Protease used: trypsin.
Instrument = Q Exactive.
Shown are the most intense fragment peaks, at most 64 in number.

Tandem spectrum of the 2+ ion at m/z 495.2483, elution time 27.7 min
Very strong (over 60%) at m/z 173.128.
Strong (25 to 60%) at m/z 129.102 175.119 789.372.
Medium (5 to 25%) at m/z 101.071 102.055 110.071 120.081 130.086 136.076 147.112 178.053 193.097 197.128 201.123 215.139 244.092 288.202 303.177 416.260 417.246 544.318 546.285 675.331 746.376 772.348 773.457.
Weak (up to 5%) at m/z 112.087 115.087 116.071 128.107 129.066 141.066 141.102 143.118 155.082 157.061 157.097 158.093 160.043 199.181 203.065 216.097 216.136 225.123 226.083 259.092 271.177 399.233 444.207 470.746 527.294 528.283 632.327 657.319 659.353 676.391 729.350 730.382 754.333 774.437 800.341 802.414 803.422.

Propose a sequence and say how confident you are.
SLNEEEIR (confident, 99%)

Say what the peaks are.
102.06 = Imm-E, 112.09 = Imm-R-NH3, 158.09 = y1-NH3, 173.13 = a2, 175.12 = y1, 201.12 = b2, 216.10 = internal NE-CO, 226.08 = internal NE-H2O, 244.09 = internal NE, 259.09 = internal EE, 271.18 = y2-NH3, 288.20 = y2, 399.23 = y3-H2O, 417.25 = y3, 444.21 = b4, 546.29 = y4, 657.32 = y5-H2O, 675.33 = y5, 772.35 = y6-NH3, 789.37 = y6

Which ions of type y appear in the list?
y1, y2, y3, y4, y5 and y6.

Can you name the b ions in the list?
b2 and b4.

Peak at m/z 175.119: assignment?
m/z 175.119, ion y1, the last residue (R), charge 1+.